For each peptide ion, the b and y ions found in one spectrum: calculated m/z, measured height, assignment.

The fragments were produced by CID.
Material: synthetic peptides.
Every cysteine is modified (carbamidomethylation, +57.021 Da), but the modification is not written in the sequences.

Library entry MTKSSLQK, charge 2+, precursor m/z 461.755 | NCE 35
147.113 : 129 y(1), 233.095 : 289 b(2), 238.147 : 6 y(4)^2, 268.131 : 12 b(5)^2, 275.171 : 74 y(2)
324.673 : 29 b(6)^2, 345.711 : 628 y(6)^2, 361.190 : 84 b(3), 388.255 : 99 y(3), 396.235 : 402 y(7)^2
448.222 : 105 b(4), 475.287 : 167 y(4), 535.254 : 35 b(5), 562.320 : 999 y(5), 648.339 : 135 b(6)
690.414 : 901 y(6), 776.397 : 293 b(7), 791.462 : 431 y(7)

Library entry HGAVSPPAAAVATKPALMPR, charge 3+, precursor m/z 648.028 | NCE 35
183.100 : 1 b(4)^2, 195.088 : 61 b(2), 202.110 : 3 y(3)^2, 266.125 : 100 b(3), 272.172 : 32 y(2)
275.143 : 16 b(6)^2, 294.170 : 4 y(5)^2, 323.669 : 27 b(7)^2, 342.697 : 14 y(6)^2, 359.188 : 32 b(8)^2
365.193 : 161 b(4), 394.706 : 142 b(9)^2, 403.212 : 37 y(3), 406.744 : 25 y(7)^2, 430.225 : 286 b(10)^2
452.225 : 68 b(5), 457.268 : 33 y(8)^2, 479.759 : 108 b(11)^2, 492.787 : 47 y(9)^2, 515.277 : 87 b(12)^2
516.296 : 53 y(4), 542.321 : 56 y(10)^2, 549.278 : 23 b(6), 565.801 : 78 b(13)^2, 577.839 : 51 y(11)^2
587.333 : 37 y(5), 613.358 : 55 y(12)^2, 629.849 : 271 b(14)^2, 648.876 : 4 y(13)^2, 678.375 : 11 b(15)^2
684.386 : 978 y(6), 697.403 : 40 y(14)^2, 717.368 : 53 b(8), 745.929 : 636 y(15)^2, 770.436 : 24 b(17)^2
788.405 : 68 b(9), 789.445 : 999 y(16)^2, 812.481 : 141 y(7), 835.956 : 30 b(18)^2, 838.979 : 556 y(17)^2
859.442 : 216 b(10), 874.498 : 537 y(18)^2, 884.482 : 5 b(19)^2, 903.009 : 649 y(19)^2, 913.529 : 278 y(8)
958.510 : 134 b(11), 984.566 : 227 y(9), 1029.548 : 105 b(12), 1083.634 : 65 y(10), 1130.595 : 94 b(13)
1154.671 : 35 y(11), 1225.708 : 15 y(12), 1258.690 : 10 b(14), 1296.746 : 11 y(13), 1393.798 : 17 y(14)
1490.851 : 6 y(15), 1670.905 : 1 b(18)

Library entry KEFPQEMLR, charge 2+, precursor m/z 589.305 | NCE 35
175.119 : 24 y(1), 258.145 : 61 b(2), 288.203 : 25 y(2), 315.666 : 4 b(5)^2, 338.676 : 5 y(5)^2
380.187 : 1 b(6)^2, 387.202 : 288 y(6)^2, 405.213 : 203 b(3), 419.243 : 83 y(3), 460.737 : 185 y(7)^2
502.250 : 21 b(8)^2, 502.266 : 21 b(4), 525.258 : 32 y(8)^2, 548.286 : 60 y(4), 630.325 : 14 b(5)
676.345 : 62 y(5), 759.367 : 53 b(6), 773.397 : 999 y(6), 890.408 : 28 b(7), 920.466 : 758 y(7)
1003.492 : 57 b(8), 1049.508 : 616 y(8)

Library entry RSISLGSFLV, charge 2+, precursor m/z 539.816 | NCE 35
231.170 : 61 y(2), 244.140 : 2 b(2), 279.174 : 1 b(5)^2, 307.685 : 1 b(6)^2, 351.201 : 2 b(7)^2
357.224 : 43 b(3), 378.239 : 25 y(3), 424.735 : 150 b(8)^2, 444.257 : 28 b(4), 465.271 : 12 y(4)
481.277 : 999 b(9)^2, 522.292 : 62 y(5), 557.341 : 52 b(5), 614.362 : 16 b(6), 635.376 : 20 y(6)
701.394 : 62 b(7), 722.408 : 16 y(7), 835.492 : 1 y(8), 848.462 : 354 b(8), 922.524 : 1 y(9)
961.547 : 89 b(9)

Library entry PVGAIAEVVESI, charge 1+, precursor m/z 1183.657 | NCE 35
348.177 : 1 y(3), 438.271 : 142 b(5), 447.245 : 2 y(4), 509.308 : 133 b(6), 546.313 : 3 y(5)
638.351 : 440 b(7), 675.356 : 8 y(6), 737.419 : 988 b(8), 746.393 : 25 y(7), 836.488 : 818 b(9)
859.477 : 12 y(8), 930.514 : 5 y(9), 965.530 : 999 b(10), 987.536 : 18 y(10), 1052.562 : 926 b(11)
1086.604 : 2 y(11)

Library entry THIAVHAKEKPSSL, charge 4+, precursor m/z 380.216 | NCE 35
110.071 : 3 H immonium, 120.061 : 1 b(2)^2, 132.102 : 34 y(1), 212.121 : 1 b(4)^2, 219.134 : 7 y(2)
220.459 : 1 b(6)^3, 239.114 : 47 b(2), 244.138 : 1 b(7)^3, 261.655 : 1 b(5)^2, 263.489 : 1 y(7)^3
266.160 : 2 y(5)^2, 287.168 : 2 y(8)^3, 330.185 : 35 b(6)^2, 332.854 : 11 y(9)^3, 352.198 : 16 b(3)
365.877 : 10 y(10)^3, 372.549 : 19 b(10)^3, 389.556 : 4 y(11)^3, 394.729 : 1 y(7)^2, 403.219 : 4 y(4)
404.900 : 2 b(11)^3, 423.235 : 15 b(4), 427.250 : 54 y(12)^3, 429.751 : 38 b(8)^2, 430.248 : 17 y(8)^2
433.910 : 28 b(12)^3, 462.921 : 999 b(13)^3, 472.937 : 36 y(13)^3, 494.272 : 4 b(9)^2, 498.777 : 23 y(9)^2
522.303 : 11 b(5), 531.314 : 8 y(5), 548.311 : 17 y(10)^2, 558.320 : 2 b(10)^2, 583.830 : 23 y(11)^2
606.846 : 1 b(11)^2, 640.372 : 1 y(12)^2, 650.362 : 1 b(12)^2, 659.362 : 1 b(6), 660.356 : 2 y(6)
730.399 : 1 b(7), 788.451 : 1 y(7), 858.494 : 1 b(8), 859.488 : 1 y(8)

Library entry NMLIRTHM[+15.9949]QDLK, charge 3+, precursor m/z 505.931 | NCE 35
147.113 : 7 y(1), 246.091 : 55 b(2), 252.145 : 1 y(4)^2, 260.197 : 286 y(2), 359.175 : 57 b(3)
365.207 : 1 b(6)^2, 375.224 : 3 y(3), 394.192 : 5 y(6)^2, 444.716 : 6 y(7)^2, 472.259 : 13 b(4)
503.282 : 1 y(4), 522.766 : 28 y(8)^2, 579.308 : 252 y(9)^2, 628.360 : 10 b(5), 628.797 : 999 b(10)^2
635.850 : 717 y(10)^2, 650.318 : 16 y(5), 685.339 : 41 b(11)^2, 701.371 : 40 y(11)^2, 729.408 : 7 b(6)
787.377 : 5 y(6), 866.466 : 7 b(7), 888.424 : 1 y(7), 1013.502 : 3 b(8), 1044.526 : 1 y(8)
1157.609 : 1 y(9)

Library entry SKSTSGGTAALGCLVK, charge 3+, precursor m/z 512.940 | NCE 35
147.113 : 19 y(1), 180.136 : 3 y(3)^2, 216.134 : 45 b(2), 246.127 : 68 b(5)^2, 246.181 : 68 y(2)
260.152 : 10 y(4)^2, 288.662 : 11 y(5)^2, 303.148 : 5 b(7)^2, 303.166 : 5 b(3), 345.204 : 121 y(6)^2
353.672 : 33 b(8)^2, 359.265 : 24 y(3), 380.723 : 178 y(7)^2, 389.190 : 85 b(9)^2, 404.214 : 17 b(4)
416.241 : 126 y(8)^2, 424.709 : 114 b(10)^2, 481.251 : 466 b(11)^2, 491.246 : 291 b(5), 495.276 : 238 y(10)^2
509.762 : 1 b(12)^2, 519.296 : 65 y(4), 523.787 : 28 y(11)^2, 548.267 : 17 b(6), 567.303 : 20 y(12)^2
576.317 : 999 y(5), 589.777 : 61 b(13)^2, 605.289 : 56 b(7), 617.827 : 21 y(13)^2, 646.319 : 251 b(14)^2
661.343 : 57 y(14)^2, 689.401 : 310 y(6), 695.853 : 579 b(15)^2, 706.337 : 59 b(8), 725.390 : 25 y(15)^2
760.439 : 163 y(7), 777.374 : 40 b(9), 831.476 : 39 y(8), 848.411 : 49 b(10), 932.523 : 2 y(9)
961.495 : 1 b(11), 1018.516 : 3 b(12)

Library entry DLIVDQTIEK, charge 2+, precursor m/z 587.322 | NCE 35
229.118 : 255 b(2), 276.155 : 42 y(2), 342.202 : 347 b(3), 367.190 : 1 y(6)^2, 389.239 : 33 y(3)
416.724 : 2 y(7)^2, 441.271 : 170 b(4), 473.266 : 254 y(8)^2, 490.287 : 61 y(4), 529.808 : 10 y(9)^2
556.298 : 31 b(5), 618.346 : 56 y(5), 684.356 : 36 b(6), 733.373 : 453 y(6), 785.404 : 30 b(7)
832.441 : 999 y(7), 898.488 : 45 b(8), 945.525 : 294 y(8), 1027.531 : 61 b(9)

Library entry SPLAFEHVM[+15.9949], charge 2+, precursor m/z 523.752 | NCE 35
166.053 : 61 y(1), 185.092 : 151 b(2), 265.122 : 90 y(2), 266.115 : 10 y(4)^2, 298.176 : 318 b(3)
339.649 : 23 y(5)^2, 369.213 : 371 b(4), 375.168 : 3 y(6)^2, 391.695 : 20 b(7)^2, 402.181 : 147 y(3)
431.710 : 298 y(7)^2, 441.229 : 17 b(8)^2, 480.236 : 449 y(8)^2, 516.282 : 117 b(5), 531.223 : 99 y(4)
645.324 : 71 b(6), 678.292 : 999 y(5), 749.329 : 842 y(6), 782.383 : 88 b(7), 862.413 : 341 y(7)
881.452 : 140 b(8), 959.466 : 3 y(8)